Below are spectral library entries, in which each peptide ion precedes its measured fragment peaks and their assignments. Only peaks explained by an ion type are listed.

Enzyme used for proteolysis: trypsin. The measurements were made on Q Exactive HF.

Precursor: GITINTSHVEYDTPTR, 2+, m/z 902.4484
474.2679: 999 (y4)
272.1609: 583 (b3)
881.3998: 399 (y7)
1204.5588: 375 (y10)
1419.6489: 367 (y12)
1117.5253: 364 (y9)
254.1499: 350 (b3-18)
980.4675: 345 (y8)
1305.6072: 257 (y11)
171.1117: 241 (b2)
143.1178: 240 (a2)
752.3573: 225 (y6)
373.2199: 213 (y3)
817.3951: 168 (y14^2+)
187.1443: 155 (internal IT-28)
710.3293: 154 (y12^2+)
893.9371: 134 (parent-17^2+)
367.2325: 125 (b4-18)
766.8708: 120 (y13^2+)
110.0717: 115 (imm. H)
1330.6272: 112 (b12)
175.1191: 105 (y1)
589.2960: 102 (y5)
215.1392: 100 (internal IT)
824.4268: 84 (b8)
329.1825: 84 (internal TIN)
923.4949: 84 (b9)
356.1940: 81 (y3-17)
559.2692: 79 (y9^2+)
1402.6274: 78 (y12-17)
701.8206: 71 (y12-17^2+)
228.1348: 64 (internal IN)
Match probability: 99%